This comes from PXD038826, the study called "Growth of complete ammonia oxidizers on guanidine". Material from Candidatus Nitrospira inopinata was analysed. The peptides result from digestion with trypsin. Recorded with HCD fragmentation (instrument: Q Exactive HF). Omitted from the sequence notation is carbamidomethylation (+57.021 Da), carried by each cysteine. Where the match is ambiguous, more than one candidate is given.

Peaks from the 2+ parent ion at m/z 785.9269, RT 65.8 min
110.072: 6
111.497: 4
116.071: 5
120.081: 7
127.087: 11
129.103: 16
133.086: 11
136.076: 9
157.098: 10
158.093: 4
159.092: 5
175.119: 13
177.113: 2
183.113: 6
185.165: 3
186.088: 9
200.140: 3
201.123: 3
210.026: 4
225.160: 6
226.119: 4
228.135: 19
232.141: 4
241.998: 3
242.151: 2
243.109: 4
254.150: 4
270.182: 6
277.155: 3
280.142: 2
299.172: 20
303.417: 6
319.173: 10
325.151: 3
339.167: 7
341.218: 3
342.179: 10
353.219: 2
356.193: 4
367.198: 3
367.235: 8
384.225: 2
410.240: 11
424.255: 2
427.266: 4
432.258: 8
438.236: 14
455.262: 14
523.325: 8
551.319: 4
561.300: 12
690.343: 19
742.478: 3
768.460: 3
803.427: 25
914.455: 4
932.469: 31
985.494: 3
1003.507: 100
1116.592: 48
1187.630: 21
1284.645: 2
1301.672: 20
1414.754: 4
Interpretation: GVLNAIAEIEELSGR
Confidence in the match: 0.99
Theoretical neutral mass: 1569.8362 Da
Precursor mass error: +1.9 ppm
Matched intensity: 74%
Bond coverage: 13 of 14
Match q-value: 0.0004
Protein match: Methylaspartate mutase (NITINOP_2848, A0A0S4KTP3)
Order taken from the database: G1-V2
Interpreted peaks:
ion	m/z
y9	1003.507
y10	1116.592
y8	932.469
y7	803.427
y11	1187.630
y12	1301.672
int LNA	299.172
int LN	228.135
y6	690.343
a2	129.103
b5	455.262
b5-NH3	438.236
y1	175.119
y5	561.300
b2	157.098
y3	319.173
int NA	186.088
y4	432.258
b3	270.182
int LS-H2O	183.113
y2	232.141
a5	427.266
y1-NH3	158.093
y8-H2O	914.455
y13	1414.754
b6-NH3	551.319
b4-NH3	367.198
int LS	201.123
y9-H2O	985.494
int LN-CO	200.140
y12-NH3	1284.645
b4	384.225